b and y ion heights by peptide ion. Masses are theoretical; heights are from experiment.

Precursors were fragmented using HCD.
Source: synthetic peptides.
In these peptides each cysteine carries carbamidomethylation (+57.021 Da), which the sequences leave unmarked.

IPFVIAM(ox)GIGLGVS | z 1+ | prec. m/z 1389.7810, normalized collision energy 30
211.144 9 b2+
358.213 30 b3+
457.281 100 b4+
570.365 38 b5+
641.402 33 b6+
749.386 9 y8+
788.438 23 b7+
820.423 7 y9+
845.459 62 b8+
958.543 29 b9+
1015.565 29 b10+
1128.649 10 b11+
1185.670 5 b12+
1284.738 4 b13+

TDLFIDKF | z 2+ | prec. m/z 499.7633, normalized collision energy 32
166.086 22 y1+
217.082 100 b2+
294.181 47 y2+
330.166 34 b3+
409.208 54 y3+
449.239 4 y7++
477.234 5 b4+
522.292 46 y4+
669.361 60 y5+
782.445 32 y6+
897.472 13 y7+

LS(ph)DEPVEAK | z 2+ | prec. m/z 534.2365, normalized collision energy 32
147.113 13 y1+
218.150 33 y2+
272.160 4 y5++
347.193 20 y3+
446.261 7 y4+
543.314 100 y5+
672.356 30 y6+
787.383 16 y7+
954.382 11 y8+

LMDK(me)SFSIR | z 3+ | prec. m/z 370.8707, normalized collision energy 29
175.119 20 y1+
288.203 4 y2+
375.235 13 y3+
376.227 51 y6++
433.740 48 y7++
499.260 100 y8++
522.303 14 y4+
609.336 46 y5+
751.446 8 y6+
866.473 7 y7+

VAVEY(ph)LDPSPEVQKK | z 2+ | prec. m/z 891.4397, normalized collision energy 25
147.113 2 y1+
171.113 4 b2+
270.181 3 b3+
275.208 3 y2+
399.224 5 b4+
403.266 4 y3+
502.335 4 y4+
642.253 12 b5+
692.331 4 y11++
728.430 11 y6+
755.338 11 b6+
756.853 14 y12++
806.387 25 y13++
815.462 3 y7+
841.905 7 y14++
870.365 61 b7+
912.515 100 y8+
1027.542 19 y9+
1054.449 4 b9+
1140.626 11 y10+
1280.545 2 b11+
1379.613 2 b12+
1383.656 5 y11+
1507.672 2 b13+
1512.698 3 y12+

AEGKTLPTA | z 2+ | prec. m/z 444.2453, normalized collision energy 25
191.103 10 y2+
201.087 66 b2+
288.155 38 y3+
349.198 26 b7++
399.721 31 b8++
600.335 44 b6+
687.404 100 y7+
697.388 68 b7+
798.436 28 b8+
816.446 18 y8+

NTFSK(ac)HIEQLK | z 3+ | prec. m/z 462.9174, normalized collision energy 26
147.113 13 y1+
216.098 13 b2+
260.197 6 y2+
363.166 1 b3+
384.224 10 y6++
388.255 5 y3+
469.277 17 y7++
512.793 80 y8++
517.298 13 y4+
586.327 100 y9++
630.382 16 y5+
636.851 28 y10++
767.441 18 y6+
937.547 4 y7+
1024.579 2 y8+

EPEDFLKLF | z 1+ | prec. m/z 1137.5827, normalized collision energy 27
166.086 1 y1+
227.103 4 b2+
279.170 3 y2+
407.265 34 y3+
471.172 6 b4+
520.349 11 y4+
618.241 35 b5+
667.418 10 y5+
731.325 58 b6+
782.445 8 y6+
859.420 40 b7+
911.487 2 y7+
972.504 100 b8+
1008.540 18 y8+

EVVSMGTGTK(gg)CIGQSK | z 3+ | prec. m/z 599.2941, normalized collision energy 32
147.113 64 y1+
229.118 57 b2+
234.145 58 y2+
362.203 13 y3+
419.225 100 y4+
467.742 17 y7++
518.266 20 y8++
532.309 41 y5+
546.777 33 y9++
597.301 32 y10++
625.812 76 y11++
691.332 36 y12++
692.340 85 y6+
734.848 54 y13++
934.477 44 y7+
1035.525 25 y8+
1092.547 55 y9+
1193.594 15 y10+
1250.616 35 y11+

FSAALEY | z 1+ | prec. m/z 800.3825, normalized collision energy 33
182.081 4 y1+
235.108 35 b2+
306.145 100 b3+
311.124 5 y2+
377.182 50 b4+
424.208 2 y3+
490.266 7 b5+
619.309 2 b6+